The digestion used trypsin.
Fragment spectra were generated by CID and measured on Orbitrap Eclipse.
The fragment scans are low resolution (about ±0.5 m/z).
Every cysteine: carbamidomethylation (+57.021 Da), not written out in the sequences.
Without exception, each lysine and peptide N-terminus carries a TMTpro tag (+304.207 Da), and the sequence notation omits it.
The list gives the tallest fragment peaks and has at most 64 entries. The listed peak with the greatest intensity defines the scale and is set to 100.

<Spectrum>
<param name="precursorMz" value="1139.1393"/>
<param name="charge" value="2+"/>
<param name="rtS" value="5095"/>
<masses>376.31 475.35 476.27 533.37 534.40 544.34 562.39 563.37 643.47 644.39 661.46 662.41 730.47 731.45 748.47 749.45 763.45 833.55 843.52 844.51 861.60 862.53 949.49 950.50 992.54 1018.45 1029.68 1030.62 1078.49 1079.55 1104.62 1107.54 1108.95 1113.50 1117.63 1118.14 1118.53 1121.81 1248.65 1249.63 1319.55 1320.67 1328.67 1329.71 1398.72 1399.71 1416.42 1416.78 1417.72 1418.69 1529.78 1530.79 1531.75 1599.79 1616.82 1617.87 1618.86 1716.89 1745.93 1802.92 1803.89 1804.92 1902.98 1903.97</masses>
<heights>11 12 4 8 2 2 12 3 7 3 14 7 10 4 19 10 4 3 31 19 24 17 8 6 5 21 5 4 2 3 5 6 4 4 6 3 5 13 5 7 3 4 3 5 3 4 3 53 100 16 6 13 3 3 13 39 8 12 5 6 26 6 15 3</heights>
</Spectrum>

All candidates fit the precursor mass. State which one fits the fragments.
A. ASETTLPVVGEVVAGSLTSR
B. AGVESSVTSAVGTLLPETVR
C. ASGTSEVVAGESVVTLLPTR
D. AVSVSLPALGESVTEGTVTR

Final answer: D, AVSVSLPALGESVTEGTVTR. How many b and y ions match? 5 for A, 7 for B, 1 for C and 19 for D.

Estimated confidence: very strong
Annotated peaks:
| m/z | ion |
|---|---|
| 376.31 | b1 |
| 475.35 | b2 |
| 476.27 | y4 |
| 533.37 | y5 |
| 544.34 | b3-18 |
| 562.39 | b3 |
| 563.37 | b3 M+1 |
| 643.47 | b4-18 |
| 661.46 | b4 |
| 662.41 | y6 |
| 730.47 | b5-18 |
| 748.47 | b5 |
| 749.45 | b5 M+1 |
| 763.45 | y7 |
| 833.55 | a6 |
| 843.52 | b6-18 |
| 861.60 | b6 |
| 862.53 | y8 |
| 949.49 | y9 |
| 950.50 | y9 M+1 |
| 1029.68 | b8 |
| 1078.49 | y10 |
| 1117.63 | y11-18 |
| 1248.65 | y12 |
| 1328.67 | b11 |
| 1398.72 | y14-18 |
| 1399.71 | y14-17 |
| 1416.78 | y14 |
| 1529.78 | y15 |
| 1599.79 | y16-17 |
| 1616.82 | y16 |
| 1802.92 | y18 |
| 1902.98 | b17 |
| 1903.97 | b17 M+1 |